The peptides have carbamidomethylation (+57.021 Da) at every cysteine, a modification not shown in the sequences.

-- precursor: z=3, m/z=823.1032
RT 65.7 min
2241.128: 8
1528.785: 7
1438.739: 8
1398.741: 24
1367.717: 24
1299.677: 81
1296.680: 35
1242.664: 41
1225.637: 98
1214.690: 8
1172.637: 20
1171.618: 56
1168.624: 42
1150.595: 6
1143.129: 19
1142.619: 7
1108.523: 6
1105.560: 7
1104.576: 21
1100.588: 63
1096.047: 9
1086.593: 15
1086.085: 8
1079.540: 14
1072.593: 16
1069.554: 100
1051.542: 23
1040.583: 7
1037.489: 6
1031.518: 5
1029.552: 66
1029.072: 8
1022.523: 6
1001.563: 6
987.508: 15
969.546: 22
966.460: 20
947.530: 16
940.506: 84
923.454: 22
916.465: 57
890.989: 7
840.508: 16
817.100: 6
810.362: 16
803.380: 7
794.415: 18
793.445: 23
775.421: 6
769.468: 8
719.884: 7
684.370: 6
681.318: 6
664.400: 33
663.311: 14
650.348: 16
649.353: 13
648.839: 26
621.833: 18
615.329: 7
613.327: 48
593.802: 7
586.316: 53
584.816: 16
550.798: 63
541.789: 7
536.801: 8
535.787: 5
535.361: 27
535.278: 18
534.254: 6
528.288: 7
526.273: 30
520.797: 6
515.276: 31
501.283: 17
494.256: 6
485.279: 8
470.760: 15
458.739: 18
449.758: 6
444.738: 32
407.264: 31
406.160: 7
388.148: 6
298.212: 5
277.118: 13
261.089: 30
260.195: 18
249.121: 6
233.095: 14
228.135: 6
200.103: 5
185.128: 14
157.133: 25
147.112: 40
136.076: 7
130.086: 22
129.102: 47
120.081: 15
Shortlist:
- MESIRWLLAAAGVEFEEKFIK - almost certain
Molecular formula: C115H179N27O31S
Precursor mass error: -4.2 ppm
Cleavages seen: 16 of 20
Protein: Glutathione S-transferase A2 (GSTA2, P09210)
Species: Homo sapiens
Order not fixed by the main ion series: M1-E2, S3-W6
Fragment ions:
1069.554  y8
1225.637  y10
940.506  y7
1299.677  b12
1029.552  b8
1100.588  b9
550.798  b9^2
916.465  b7
1171.618  b10
586.316  b10^2
613.327  y10^2
129.102  y1-H2O
1168.624  y9
1242.664  b11
147.112  y1
1296.680  y11
664.400  y5
407.264  y3
515.276  b8^2
261.089  b2
526.273  y8-H2O^2
535.361  y4
648.839  y11^2
157.133  int. LA-CO
1398.741  b13
1367.717  y12
793.445  y6
1051.542  y8-H2O
130.086  y1-NH3
1104.576  b19^2
621.833  b11^2
458.739  b7^2
535.278  y8^2
260.195  y2
584.816  y9^2
1072.593  a9
650.348  b12^2
470.760  y7^2
120.081  immonium F
185.128  int. LA
233.095  a2
277.118  int. EF
1096.047  b19-NH3^2
1438.739  y13
719.884  y13^2
803.380  b6
406.160  int. EFE
541.789  b9-H2O^2
249.121  int. EF-CO
228.135  int. AGV
1150.595  y9-H2O
534.254  int. FEEK
1022.523  b18-NH3^2
684.370  y12^2
388.148  int. EFE-H2O
775.421  y6-H2O
817.100  precursor-H2O^3
298.212  int. LLA
200.103  int. AAG

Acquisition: Sample: Homo sapiens. For digestion, trypsin was used. Method used for fragmentation: HCD.